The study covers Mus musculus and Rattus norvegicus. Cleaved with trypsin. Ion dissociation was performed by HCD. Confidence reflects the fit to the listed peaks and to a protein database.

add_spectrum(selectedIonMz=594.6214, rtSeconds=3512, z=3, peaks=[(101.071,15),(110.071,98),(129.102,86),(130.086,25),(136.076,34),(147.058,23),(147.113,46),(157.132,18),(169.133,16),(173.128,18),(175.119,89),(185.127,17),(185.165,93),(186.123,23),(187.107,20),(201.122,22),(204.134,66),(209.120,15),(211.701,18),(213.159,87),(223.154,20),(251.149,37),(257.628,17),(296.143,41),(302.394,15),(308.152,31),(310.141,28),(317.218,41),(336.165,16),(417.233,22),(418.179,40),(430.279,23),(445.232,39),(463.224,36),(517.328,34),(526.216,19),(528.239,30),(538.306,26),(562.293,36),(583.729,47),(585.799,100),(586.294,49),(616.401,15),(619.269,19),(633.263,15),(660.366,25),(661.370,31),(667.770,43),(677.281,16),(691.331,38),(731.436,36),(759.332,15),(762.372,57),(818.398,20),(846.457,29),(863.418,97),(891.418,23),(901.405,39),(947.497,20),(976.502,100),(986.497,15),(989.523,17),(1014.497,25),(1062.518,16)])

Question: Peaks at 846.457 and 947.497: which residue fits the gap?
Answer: A residue mass of 101.048, that of threonine (T), matches the observed gap of 101.040.

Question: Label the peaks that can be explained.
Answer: 147.113 y1, 204.134 y2, 317.218 y3, 517.328 y5, 616.401 y6, 731.436 y7, 846.457 y8, 947.497 y9, 1062.518 y10, 251.149 b2, 445.232 b4, 619.269 b5, 310.141 b5(2+), 418.179 b7(2+), 526.216 b9(2+), 583.729 b10(2+), 633.263 b11(2+), 129.102 y1-H2O, 130.086 y1-NH3, 186.123 y2-H2O, 187.107 y2-NH3, 667.770 b12-H2O(2+), 223.154 a2, 417.233 a4, 891.418 precursor(2+), 110.071 imm(H)

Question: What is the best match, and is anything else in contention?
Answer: HLGHC[+71.0371]TDTDDVSLLGK
Est. probability: 90%

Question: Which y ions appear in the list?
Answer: y1, y2, y3, y5, y6, y7, y8, y9 and y10.